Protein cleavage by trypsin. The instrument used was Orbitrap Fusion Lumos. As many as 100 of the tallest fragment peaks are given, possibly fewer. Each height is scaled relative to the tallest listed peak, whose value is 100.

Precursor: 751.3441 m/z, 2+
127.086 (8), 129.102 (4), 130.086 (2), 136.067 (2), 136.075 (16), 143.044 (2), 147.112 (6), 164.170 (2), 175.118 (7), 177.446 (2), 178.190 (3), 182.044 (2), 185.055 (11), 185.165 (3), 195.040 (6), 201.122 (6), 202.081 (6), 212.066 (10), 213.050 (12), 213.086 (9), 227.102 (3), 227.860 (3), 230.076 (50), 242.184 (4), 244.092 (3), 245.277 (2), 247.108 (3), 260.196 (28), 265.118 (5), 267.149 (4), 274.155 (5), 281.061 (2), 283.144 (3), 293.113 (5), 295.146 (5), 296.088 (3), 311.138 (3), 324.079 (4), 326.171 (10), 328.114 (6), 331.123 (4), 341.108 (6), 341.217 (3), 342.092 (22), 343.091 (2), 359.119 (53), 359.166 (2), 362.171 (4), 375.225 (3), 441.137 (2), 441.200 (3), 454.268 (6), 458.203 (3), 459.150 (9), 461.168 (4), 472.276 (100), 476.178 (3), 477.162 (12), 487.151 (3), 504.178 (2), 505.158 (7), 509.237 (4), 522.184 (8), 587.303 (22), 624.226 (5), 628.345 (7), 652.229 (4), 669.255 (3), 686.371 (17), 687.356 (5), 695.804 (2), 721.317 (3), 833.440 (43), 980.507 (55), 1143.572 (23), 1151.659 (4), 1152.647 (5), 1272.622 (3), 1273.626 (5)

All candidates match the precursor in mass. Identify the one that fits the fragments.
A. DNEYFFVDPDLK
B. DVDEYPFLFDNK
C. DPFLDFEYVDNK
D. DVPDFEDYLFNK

The answer is A.

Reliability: 99%
Peak annotations: 472.276 = y4+, 980.507 = y8+, 359.119 = b3+, 230.076 = b2+, 833.440 = y7+, 260.196 = y2+, 1143.572 = y9+, 342.092 = b3-NH3+, 587.303 = y5+, 686.371 = y6+, 136.075 = Y immonium, 213.050 = b2-NH3+, 326.171 = int. PDL, 212.066 = b2-H2O+, 213.086 = int. DP, 522.184 = b4+, 505.158 = b4-NH3+, 454.268 = y4-H2O+, 341.108 = b3-H2O+, 147.112 = y1+, 328.114 = int. DPD, 202.081 = a2+, 295.146 = int. FF, 293.113 = int. EY, 265.118 = int. EY-CO, 1273.626 = y10+ isotope, 331.123 = a3+, 267.149 = int. FF-CO, 362.171 = int. FVD, 129.102 = y1-H2O+, 652.229 = b5-NH3+, 242.184 = y2-H2O+, 509.237 = int. FFVD, 1272.622 = y10+, 669.255 = b5+, 441.200 = int. DPDL, 244.092 = int. NE, 375.225 = y3+, 311.138 = int. YF, 283.144 = int. YF-CO, 130.086 = y1-NH3+